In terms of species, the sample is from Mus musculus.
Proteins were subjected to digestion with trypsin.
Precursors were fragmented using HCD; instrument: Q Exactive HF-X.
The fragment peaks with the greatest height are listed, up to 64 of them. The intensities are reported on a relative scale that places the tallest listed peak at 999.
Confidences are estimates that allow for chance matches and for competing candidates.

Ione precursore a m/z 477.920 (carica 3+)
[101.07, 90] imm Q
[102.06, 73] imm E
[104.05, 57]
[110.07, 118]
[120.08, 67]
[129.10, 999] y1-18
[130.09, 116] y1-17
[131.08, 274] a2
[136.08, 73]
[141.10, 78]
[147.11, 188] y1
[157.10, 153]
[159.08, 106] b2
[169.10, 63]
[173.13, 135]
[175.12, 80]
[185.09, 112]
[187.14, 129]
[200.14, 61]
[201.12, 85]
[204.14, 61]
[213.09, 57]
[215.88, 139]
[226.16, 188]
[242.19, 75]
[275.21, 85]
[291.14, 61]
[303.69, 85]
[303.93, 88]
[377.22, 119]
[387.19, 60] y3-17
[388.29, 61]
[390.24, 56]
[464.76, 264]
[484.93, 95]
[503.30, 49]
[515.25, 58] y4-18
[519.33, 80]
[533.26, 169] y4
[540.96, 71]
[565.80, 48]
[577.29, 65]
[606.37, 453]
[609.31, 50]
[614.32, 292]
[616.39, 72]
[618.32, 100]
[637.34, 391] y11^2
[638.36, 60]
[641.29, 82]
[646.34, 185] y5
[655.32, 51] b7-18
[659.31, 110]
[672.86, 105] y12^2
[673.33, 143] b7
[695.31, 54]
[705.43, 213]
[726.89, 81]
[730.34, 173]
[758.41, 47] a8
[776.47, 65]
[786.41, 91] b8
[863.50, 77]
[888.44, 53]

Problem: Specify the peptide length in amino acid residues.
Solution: 13 amino acid residues.

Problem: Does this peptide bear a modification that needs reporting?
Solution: No reportable modification.

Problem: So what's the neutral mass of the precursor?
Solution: Using (m/z − 1.00728) × 3, the mass is 1430.738 Da.

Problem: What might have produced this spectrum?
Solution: SASRPSSLIEQEK - 0.99